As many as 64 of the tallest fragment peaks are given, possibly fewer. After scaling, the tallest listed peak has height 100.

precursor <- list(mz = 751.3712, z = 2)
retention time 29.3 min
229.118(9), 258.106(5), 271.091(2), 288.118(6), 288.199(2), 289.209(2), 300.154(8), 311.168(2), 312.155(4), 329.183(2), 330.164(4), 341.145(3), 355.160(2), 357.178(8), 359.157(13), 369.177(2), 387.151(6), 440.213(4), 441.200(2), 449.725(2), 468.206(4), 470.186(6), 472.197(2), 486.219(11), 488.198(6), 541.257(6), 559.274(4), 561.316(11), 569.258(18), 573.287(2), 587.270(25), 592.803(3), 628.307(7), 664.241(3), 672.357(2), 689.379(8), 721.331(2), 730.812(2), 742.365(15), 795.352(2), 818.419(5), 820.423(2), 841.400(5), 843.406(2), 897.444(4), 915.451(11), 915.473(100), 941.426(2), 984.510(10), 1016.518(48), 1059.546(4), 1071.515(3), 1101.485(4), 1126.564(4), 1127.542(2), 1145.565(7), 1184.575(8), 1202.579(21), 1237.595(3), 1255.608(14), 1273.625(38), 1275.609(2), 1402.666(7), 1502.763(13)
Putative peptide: VEAGETPEQC(+57.02)LIR [0.99]
Modifications: carbamidomethylation on C10
Molecular formula: C62H104N18O23S
Matched intensity: 77%
Bonds covered: 10 of 12
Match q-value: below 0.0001
Protein's organism: Caulobacter vibrioides
Neutral mass: 1500.728 Da
Stretches of unproven order: C10-L11, I12-R13
Fragment ions: 915.473 y7; 1016.518 y8; 1273.625 y11; 587.270 b6; 1202.579 y10; 569.258 b6-H2O; 742.365 precursor-H2O^2+; 1255.608 y11-H2O; 359.157 int. AGET; 561.316 y4; 486.219 b5; 229.118 b2; 300.154 b3; 1184.575 y10-H2O; 357.178 b4; 689.379 y5; 1145.565 y9; 1402.666 y12; 628.307 y11-H2O^2+; 288.118 int. GET; 387.151 int. EAGE; 818.419 y6; 468.206 b5-H2O; 559.274 a6; 573.287 y9^2+; 288.199 y2; 449.725 y7-NH3^2+; 795.352 b8-H2O; 672.357 y5-NH3; 329.183 a4; 1127.542 y9-H2O; 941.426 b9; 355.160 int. PEQ

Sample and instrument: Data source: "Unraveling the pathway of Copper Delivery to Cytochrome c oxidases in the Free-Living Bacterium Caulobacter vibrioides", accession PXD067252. The material is from Caulobacter vibrioides NA1000. Conditions of this sample: strain: NA1000; material: whole cells. Digested with trypsin. Measurements were performed with timsTOF Pro as the instrument.